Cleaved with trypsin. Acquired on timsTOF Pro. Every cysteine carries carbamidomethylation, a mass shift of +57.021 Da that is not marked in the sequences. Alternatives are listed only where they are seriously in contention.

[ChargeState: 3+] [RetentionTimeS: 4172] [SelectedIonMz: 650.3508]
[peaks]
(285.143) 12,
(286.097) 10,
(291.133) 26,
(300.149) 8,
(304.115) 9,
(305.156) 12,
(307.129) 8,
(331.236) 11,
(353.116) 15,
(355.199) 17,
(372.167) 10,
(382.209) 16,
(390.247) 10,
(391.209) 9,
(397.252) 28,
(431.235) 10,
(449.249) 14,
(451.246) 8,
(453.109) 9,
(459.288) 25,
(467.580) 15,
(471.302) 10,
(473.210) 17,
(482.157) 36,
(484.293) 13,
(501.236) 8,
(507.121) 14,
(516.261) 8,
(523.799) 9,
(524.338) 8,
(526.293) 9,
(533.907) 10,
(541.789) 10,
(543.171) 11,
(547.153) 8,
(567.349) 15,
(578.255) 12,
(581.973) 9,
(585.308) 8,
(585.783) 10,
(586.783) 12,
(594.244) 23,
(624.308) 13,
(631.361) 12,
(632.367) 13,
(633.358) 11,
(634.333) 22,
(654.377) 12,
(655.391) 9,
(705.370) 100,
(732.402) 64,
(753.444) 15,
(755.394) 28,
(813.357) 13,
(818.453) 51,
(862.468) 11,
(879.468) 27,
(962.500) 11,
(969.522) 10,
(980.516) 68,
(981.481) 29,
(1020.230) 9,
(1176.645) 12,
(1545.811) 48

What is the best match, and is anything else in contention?
DTSVLKEPVTFTFSHLK
Certainty: 0.99
Alternative assignments: none

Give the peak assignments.
b3 = 304.115 | internal KEP = 355.199 | internal FSH = 372.167 | y3 = 397.252 | y7-H2O++ = 431.235 | internal TFSH = 473.210 | y4 = 484.293 | b5 = 516.261 | y5 = 631.361 | y6 = 732.402 | b7-H2O = 755.394 | y7 = 879.468 | y8-H2O = 962.500 | b9 = 969.522 | y8 = 980.516 | y10 = 1176.645

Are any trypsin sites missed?
The missed-cleavage count is 1, with no cut after K6.

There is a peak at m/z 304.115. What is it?
At m/z 304.115 the ion is b3, which denotes the first 3 residues (DTS), charge 1+.